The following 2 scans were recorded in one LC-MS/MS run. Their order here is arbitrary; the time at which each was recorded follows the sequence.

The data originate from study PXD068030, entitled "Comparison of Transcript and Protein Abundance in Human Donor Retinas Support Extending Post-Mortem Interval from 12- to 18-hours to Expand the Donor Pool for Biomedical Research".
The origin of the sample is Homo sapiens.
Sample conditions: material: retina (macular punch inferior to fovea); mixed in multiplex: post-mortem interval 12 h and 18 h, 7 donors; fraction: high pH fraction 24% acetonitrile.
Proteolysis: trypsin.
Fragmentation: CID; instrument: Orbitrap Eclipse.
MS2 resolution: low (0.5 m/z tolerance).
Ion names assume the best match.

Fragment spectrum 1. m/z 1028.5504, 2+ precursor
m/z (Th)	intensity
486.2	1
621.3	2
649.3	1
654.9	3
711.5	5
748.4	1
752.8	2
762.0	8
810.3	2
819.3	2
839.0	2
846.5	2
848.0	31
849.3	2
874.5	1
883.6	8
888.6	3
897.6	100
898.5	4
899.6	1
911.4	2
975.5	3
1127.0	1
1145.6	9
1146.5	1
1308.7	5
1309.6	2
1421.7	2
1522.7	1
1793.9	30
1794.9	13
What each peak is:
y7+	748.4
y8+ +Y	911.4
b5+	846.5
b6+ +E	975.5
b8+ +GL	1145.6
b9+ +Y	1308.7
b10+ +L	1421.7
b14+	1793.9
b8+ iso1	1146.5
b14+ iso1	1794.9
Proposed peptide: [TMTpro]-IQSNVEGLYLTDGVPF, probability 99%
RT: 101.4 min

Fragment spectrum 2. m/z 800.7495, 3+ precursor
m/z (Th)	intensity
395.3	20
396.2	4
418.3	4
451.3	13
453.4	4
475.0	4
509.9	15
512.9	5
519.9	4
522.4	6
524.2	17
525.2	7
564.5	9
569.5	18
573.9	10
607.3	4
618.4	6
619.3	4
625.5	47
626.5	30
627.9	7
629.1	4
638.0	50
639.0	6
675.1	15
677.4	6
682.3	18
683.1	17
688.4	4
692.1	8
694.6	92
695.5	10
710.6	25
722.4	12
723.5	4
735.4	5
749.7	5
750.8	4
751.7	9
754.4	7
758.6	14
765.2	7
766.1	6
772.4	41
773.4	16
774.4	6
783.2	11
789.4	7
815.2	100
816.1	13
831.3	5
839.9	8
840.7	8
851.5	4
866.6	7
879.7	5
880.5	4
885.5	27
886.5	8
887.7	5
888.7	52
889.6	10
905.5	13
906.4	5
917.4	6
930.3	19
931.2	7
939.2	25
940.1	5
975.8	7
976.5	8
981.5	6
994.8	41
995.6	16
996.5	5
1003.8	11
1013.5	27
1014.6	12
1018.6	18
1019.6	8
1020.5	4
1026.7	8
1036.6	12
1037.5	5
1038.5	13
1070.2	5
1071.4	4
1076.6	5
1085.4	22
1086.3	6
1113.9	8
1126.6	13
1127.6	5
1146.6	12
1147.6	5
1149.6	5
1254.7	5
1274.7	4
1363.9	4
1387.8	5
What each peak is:
y3+ +YGR	395.3
y4+ +E	524.2
y5+ +T	625.5
y6+ +F	772.4
y7+ +L	885.5
y8+ +Q	1013.5
y9+ +L	1126.6
y10+ +Q	1254.7
y10++	627.9
y11++ +Q	692.1
b1+ +[TMTpro]-I	418.3
b5+	905.5
b6+ +L	1018.6
b7+ +Q	1146.6
b8+ +Q	1274.7
b8++	638.0
b9+ +L	1387.8
b9++	694.6
b10++ +Q	758.6
b11++ +L	815.2
b12++ +F	888.7
b13++ +T	939.2
b14++ +E	1003.8
b15++ +Y	1085.4
b16++ +G	1113.9
y5-H2O+	607.3
y6-H2O+	754.4
b14-H2O++	994.8
y3+ iso1	396.2
y4+ iso1	525.2
y6+ iso1	773.4
y7+ iso1	886.5
b5+ iso1	906.4
y8+ iso1	1014.6
b6+ iso1	1019.6
y9+ iso1	1127.6
b7+ iso1	1147.6
Proposed peptide: [TMTpro]-IQEDDLQQLQLFTEYGR, probability 99%
RT: 87.7 min